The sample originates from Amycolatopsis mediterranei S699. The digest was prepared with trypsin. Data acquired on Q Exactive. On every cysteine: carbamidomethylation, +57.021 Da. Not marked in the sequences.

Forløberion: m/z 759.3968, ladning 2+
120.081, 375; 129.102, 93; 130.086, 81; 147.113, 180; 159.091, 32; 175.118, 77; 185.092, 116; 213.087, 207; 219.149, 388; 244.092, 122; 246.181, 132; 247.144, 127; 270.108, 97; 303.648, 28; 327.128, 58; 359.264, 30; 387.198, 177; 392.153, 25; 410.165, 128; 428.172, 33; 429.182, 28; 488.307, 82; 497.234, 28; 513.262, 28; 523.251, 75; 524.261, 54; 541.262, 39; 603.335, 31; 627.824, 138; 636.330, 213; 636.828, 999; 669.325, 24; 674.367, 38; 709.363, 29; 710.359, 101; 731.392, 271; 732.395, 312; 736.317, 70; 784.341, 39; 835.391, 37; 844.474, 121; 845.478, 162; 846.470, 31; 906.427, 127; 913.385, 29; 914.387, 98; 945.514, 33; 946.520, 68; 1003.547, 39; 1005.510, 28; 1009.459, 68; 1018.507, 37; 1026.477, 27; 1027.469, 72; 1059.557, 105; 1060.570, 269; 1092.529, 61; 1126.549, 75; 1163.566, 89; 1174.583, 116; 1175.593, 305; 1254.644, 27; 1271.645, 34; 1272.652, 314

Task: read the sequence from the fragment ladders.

For the precursor at m/z 759.3968 in charge state 2+, the neutral mass is 1516.779 Da.

y ladder from the C-terminus, baseline water + proton = 19.018:
y1 147.113: +128.095 = K
y2 246.181: +99.068 = V
y3 359.264: +113.083 = L/I
y4 488.307: +129.043 = E
y5 603.335: +115.028 = D
y6 674.367: +71.032 = A
y7 731.392: +57.025 = G
y8 844.474: +113.082 = L/I
y9 945.514: +101.040 = T
y(n) 1059.557: +114.043 = tentatively N, or G + G
y(n) 1174.583: +115.026 = D
y(n) 1271.645: +97.062 = P
Gap from the last y ion to MH+: 246.14 = a gap consistent with F + V

Partial sequence: [246.14 Da]PD[114.043 Da]TLGADELVK. L = Leu or Ile.

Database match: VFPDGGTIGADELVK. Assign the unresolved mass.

246.14 = VF (calculated 246.137)
114.043 = GG (calculated 114.043)
Total: 1516.777 Da calculated, 1516.779 Da from the precursor.

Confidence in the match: confident, 99%
Explained peaks:
m/z 120.081: imm. F
m/z 129.102: y1-H2O+
m/z 130.086: y1-NH3+
m/z 147.113: y1+
m/z 219.149: a2+
m/z 244.092: internal-GAD
m/z 246.181: y2+
m/z 247.144: b2+
m/z 270.108: internal-PDG
m/z 327.128: internal-PDGG
m/z 359.264: y3+
m/z 488.307: y4+
m/z 541.262: internal-PDGGTI
m/z 603.335: y5+
m/z 627.824: y13-NH3++
m/z 636.330: y13++
m/z 674.367: y6+
m/z 731.392: y7+
m/z 844.474: y8+
m/z 945.514: y9+
m/z 1059.557: y11+
m/z 1174.583: y12+
m/z 1271.645: y13+